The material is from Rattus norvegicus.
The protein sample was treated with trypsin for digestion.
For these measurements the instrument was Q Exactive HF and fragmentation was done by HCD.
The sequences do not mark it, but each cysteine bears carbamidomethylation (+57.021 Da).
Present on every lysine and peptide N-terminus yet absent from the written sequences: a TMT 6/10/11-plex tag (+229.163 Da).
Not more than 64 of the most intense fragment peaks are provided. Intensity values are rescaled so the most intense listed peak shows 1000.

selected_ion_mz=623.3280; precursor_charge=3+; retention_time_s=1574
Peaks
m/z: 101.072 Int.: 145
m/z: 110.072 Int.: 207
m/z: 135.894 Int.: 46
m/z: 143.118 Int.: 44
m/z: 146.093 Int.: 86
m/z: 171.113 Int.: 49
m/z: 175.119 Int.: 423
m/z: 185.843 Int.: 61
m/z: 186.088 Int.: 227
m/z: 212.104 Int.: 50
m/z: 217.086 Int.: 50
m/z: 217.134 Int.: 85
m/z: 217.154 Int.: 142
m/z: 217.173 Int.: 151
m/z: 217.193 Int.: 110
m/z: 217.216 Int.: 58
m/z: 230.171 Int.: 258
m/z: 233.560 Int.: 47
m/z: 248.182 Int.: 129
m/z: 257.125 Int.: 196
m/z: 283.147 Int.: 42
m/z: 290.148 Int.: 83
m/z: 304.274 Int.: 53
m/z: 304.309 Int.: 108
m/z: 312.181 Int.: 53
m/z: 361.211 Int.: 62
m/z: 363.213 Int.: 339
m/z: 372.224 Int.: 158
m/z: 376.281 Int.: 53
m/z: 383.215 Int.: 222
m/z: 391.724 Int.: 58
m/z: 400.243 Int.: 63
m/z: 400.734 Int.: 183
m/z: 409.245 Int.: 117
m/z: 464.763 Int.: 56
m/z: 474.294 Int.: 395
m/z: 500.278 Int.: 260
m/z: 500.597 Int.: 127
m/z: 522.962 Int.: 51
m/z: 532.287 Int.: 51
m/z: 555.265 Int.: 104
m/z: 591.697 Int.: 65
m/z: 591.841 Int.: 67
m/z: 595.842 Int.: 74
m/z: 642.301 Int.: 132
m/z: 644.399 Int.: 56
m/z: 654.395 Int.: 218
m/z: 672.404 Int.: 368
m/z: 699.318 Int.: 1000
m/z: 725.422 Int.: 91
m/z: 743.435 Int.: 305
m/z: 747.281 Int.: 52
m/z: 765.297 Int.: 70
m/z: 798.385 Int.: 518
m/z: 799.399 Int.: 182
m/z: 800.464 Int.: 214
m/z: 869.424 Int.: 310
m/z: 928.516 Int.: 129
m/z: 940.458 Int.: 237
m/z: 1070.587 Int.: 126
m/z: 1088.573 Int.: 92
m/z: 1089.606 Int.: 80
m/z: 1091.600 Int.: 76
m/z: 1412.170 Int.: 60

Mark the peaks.
175.12 y1
312.18 y2
383.22 y3
555.27 y5
642.30 y6
699.32 y7
798.39 y8
869.42 y9
940.46 y10
361.21 b1
474.29 b2
672.40 b4
743.44 b5
800.46 b6
928.52 b7
1070.59 b9
654.40 b4-H2O
725.42 b5-H2O
644.40 a4
143.12 internal-AV-CO
171.11 internal-AV
186.09 internal-GQ
257.13 internal-AGQ
101.07 imm. Q
110.07 imm. H
230.17 cleaved tag

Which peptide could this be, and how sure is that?
MLPTAGQAAVGSGDAHR, firm, 99%

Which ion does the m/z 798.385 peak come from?
Peak at m/z 798.385, assigned y8: the last 8 residues (VGSGDAHR), charge 1+.

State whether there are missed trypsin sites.
The peptide contains none.

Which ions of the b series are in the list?
b1, b2, b4, b5, b6, b7 and b9.